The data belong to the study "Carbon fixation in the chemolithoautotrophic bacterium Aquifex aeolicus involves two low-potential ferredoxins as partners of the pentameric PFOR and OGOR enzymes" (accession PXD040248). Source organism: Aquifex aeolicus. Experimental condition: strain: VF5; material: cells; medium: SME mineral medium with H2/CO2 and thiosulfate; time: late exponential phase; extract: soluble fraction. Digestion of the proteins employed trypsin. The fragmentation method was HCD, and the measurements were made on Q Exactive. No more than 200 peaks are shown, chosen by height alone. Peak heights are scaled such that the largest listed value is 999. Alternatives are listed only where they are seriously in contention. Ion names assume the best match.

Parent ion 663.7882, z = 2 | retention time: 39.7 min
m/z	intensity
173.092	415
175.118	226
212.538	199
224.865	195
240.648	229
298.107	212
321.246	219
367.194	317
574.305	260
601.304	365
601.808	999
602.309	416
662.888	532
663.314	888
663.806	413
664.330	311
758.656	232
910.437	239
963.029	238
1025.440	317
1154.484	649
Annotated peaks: 367.194 (y3 +GYK), 1025.440 (y9), 1154.484 (y10 +E), 173.092 (b2 +TA)
Putative IDs:
- TAEDEEEGVGYK, high, 90%
Calculated mass: 1325.5623 Da; Error: -0.3 ppm; Explained intensity: 22%; Bonds covered: 3 of 11; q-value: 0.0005; Protein match: DNA 5'-3' helicase (dinG, O66684); Organism: Aquifex aeolicus; Residues the ladder does not order: T1-A2, D4-V9, G10-K12